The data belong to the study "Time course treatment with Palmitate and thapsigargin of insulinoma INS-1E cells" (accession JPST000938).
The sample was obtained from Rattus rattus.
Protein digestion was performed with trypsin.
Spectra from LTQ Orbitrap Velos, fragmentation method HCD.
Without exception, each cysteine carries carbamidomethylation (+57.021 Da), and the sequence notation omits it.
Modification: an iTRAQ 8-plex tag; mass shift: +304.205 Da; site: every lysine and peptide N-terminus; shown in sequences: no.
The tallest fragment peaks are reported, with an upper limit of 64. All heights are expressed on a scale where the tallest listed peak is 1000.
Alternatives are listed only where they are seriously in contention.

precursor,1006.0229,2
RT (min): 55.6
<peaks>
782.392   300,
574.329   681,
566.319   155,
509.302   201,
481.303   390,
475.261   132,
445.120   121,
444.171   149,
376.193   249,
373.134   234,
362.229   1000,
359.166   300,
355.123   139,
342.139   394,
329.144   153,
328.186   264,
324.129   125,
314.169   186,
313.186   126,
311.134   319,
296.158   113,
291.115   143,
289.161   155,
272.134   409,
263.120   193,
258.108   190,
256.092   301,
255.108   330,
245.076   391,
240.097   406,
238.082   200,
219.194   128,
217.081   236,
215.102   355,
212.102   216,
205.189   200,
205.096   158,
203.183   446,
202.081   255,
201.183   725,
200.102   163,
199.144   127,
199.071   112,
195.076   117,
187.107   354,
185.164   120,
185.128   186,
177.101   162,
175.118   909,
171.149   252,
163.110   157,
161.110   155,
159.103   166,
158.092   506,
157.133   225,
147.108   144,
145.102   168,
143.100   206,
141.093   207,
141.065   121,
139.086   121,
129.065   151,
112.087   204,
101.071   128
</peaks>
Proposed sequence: GFGTDEQAIVDVVSNR
Probability correct: 99%
Could also be: none in contention
Molecular formula: C79[13C]7H139N24[15N]O30
Explained intensity: 45%
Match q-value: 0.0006
Source protein: Annexin (Anxa7, F7F6D1)
Position in protein: 209-224
Measured neutral mass: 2010.031 Da
Labelled peaks:
362.229 b1
175.118 y1
574.329 y5
158.092 y1-NH3
272.134 y2-NH3
481.303 a2
311.134 internal-EQA-H2O
782.392 b5
359.166 y3-NH3
328.186 internal-IVD
376.193 y3
373.134 internal-DEQ
112.087 R-NH3 immonium
509.302 b2
314.169 internal-VDV
566.319 b3
289.161 y2
329.144 internal-EQA
444.171 internal-DEQA
355.123 internal-DEQ-H2O
475.261 y4
101.071 Q immonium
313.186 internal-QAI